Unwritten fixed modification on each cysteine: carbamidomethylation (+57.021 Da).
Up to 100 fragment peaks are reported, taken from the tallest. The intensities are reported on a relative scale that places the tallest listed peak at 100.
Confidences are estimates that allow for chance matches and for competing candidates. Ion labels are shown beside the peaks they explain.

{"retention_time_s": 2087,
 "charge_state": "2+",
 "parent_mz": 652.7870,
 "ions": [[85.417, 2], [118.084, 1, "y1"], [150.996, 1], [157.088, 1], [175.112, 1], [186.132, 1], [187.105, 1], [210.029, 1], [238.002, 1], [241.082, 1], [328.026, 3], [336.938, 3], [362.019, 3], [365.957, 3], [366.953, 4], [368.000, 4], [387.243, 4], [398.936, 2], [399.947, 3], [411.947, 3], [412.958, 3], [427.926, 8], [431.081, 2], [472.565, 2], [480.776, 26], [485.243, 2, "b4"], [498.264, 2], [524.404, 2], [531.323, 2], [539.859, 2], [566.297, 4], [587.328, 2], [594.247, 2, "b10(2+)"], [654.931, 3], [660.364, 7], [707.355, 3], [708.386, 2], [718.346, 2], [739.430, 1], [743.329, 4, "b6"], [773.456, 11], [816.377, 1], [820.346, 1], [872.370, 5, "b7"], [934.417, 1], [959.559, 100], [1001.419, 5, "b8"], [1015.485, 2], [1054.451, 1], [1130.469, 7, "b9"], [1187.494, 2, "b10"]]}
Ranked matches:
1. DRVNEEEEEGV 90%
Mods: none; Elemental formula: C51H81N15O25; Share of listed intensity explained: 11%; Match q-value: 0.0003; Neutral mass: 1303.559 Da

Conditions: Sample source (organism): Pseudomonas fluorescens. Sample details: material: cells; medium: BHI broth; time: 24 h growth; extract: whole-cell lysate, tryptic digest. Proteins were digested with trypsin. Acquisition instrument: TripleTOF 6600.